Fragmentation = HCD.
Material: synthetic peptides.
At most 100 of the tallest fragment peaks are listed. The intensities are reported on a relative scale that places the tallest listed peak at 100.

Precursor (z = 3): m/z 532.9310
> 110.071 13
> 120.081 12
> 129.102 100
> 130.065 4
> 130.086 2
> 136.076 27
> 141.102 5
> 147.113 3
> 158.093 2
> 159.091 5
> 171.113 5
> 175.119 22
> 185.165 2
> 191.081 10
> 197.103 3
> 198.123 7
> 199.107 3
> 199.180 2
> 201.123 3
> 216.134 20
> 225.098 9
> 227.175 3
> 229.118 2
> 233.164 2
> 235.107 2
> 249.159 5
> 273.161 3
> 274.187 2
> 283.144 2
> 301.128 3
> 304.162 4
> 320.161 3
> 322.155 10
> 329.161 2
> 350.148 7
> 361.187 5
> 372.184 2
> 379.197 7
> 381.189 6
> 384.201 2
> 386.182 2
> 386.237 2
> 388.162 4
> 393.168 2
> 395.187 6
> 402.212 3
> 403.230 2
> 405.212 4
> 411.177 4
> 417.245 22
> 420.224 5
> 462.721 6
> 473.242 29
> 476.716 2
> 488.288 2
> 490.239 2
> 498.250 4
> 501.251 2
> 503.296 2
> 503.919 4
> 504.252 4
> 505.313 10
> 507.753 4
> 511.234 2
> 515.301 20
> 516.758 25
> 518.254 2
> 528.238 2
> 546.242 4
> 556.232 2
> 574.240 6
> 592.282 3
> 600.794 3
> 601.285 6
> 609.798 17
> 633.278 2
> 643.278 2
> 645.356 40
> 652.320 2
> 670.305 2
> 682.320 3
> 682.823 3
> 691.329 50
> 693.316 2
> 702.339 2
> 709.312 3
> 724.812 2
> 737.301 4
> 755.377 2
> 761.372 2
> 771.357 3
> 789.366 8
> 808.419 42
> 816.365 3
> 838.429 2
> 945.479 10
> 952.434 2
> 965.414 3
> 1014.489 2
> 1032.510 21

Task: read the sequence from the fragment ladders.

For precursor m/z 532.9310 and charge 3+: neutral mass 1595.771 Da.

y series | from C-terminus | start H2O + H+ (19.018):
y1 175.119: +156.101 = R
y2 304.162: +129.043 = E
y3 417.245: +113.083 = L/I
y5 645.356: +228.111 = perhaps D + L/I, or E + V, or M + P (order unknown)
y6 808.419: +163.063 = Y
y7 945.479: +137.060 = H
y8 1032.510: +87.031 = S
Whole peptide (MH+) minus the last y ion: 564.27 = residues left unassigned

b ladder as read from the N-terminus, with a proton (1.007) as the base:
b2 216.134: +215.127 = perhaps K + S (order unknown)
b3 379.197: +163.063 = Y
b? 789.366: +410.169 = residues left unassigned
b? 952.434: +163.068 = Y

b 379.197 plus y 1032.510 differs from the neutral mass plus two protons by 186.08 = W

So far the sequence reads (215.127 Da)YWSHY(228.111 Da)LER, with masses in place of the unread parts. I and L are not distinguished.

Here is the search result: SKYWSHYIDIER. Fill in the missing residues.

215.127 = SK (calculated 215.127)
228.111 = ID (calculated 228.111)
Whole peptide: calculated 1595.773 Da, measured 1595.771.

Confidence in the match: 0.99
Annotation:
ion	m/z
Imm-H	110.071
Imm-Y	136.076
y1-NH3	158.093
Imm-W	159.091
y1	175.119
int SH-CO	197.103
b2-H2O	198.123
b2-NH3	199.107
int ID-CO	201.123
b2	216.134
int SH	225.098
int ID	229.118
b4 2+	283.144
int HY	301.128
y2	304.162
int YW-CO	322.155
int YW	350.148
b3-H2O	361.187
b3	379.197
b6-H2O 2+	386.182
int SHY	388.162
int WSH-H2O	393.168
b6 2+	395.187
int WSH	411.177
y3	417.245
y7 2+	473.242
b7 2+	476.716
y11 3+	503.919
y11 3+ isotope	504.252
y8-H2O 2+	507.753
y8 2+	516.758
int YWSH	574.240
y9-H2O 2+	600.794
y9-NH3 2+	601.285
y9 2+	609.798
y5	645.356
y10-H2O 2+	682.320
y10-NH3 2+	682.823
y10 2+	691.329
y11 2+	755.377
a6	761.372
b6-H2O	771.357
b6	789.366
y6	808.419
y7	945.479
b7	952.434
y8	1032.510